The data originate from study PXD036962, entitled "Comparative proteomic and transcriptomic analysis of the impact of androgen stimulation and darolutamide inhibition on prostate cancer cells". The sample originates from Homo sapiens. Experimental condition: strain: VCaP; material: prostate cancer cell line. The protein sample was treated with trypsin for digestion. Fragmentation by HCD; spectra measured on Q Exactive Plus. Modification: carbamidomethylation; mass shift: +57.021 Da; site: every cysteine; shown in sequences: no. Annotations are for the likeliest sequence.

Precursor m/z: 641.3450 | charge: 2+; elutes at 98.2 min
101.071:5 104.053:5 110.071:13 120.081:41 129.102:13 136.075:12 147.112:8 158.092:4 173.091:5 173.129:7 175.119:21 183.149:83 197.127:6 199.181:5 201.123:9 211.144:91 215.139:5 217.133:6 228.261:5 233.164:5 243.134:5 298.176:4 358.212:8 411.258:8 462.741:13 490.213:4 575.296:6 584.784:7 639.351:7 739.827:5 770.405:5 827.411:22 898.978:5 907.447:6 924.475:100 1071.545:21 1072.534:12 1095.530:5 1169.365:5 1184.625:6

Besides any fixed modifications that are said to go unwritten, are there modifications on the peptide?
Nope.

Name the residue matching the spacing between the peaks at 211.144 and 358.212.
Here the gap is 147.068, a match for phenylalanine (F) with its residue mass of 147.068.

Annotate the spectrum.
M immonium = 104.053, F immonium = 120.081, y1-NH3+ = 158.092, y1+ = 175.119, a2+ = 183.149, b2+ = 211.144, b3+ = 358.212, y8++ = 462.741, internal PGMGF = 490.213, y6+ = 770.405, y8-NH3+ = 907.447, y8+ = 924.475, y9+ = 1071.545, y10+ = 1184.625

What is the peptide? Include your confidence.
PLFPGMGFIFR, very high, 99%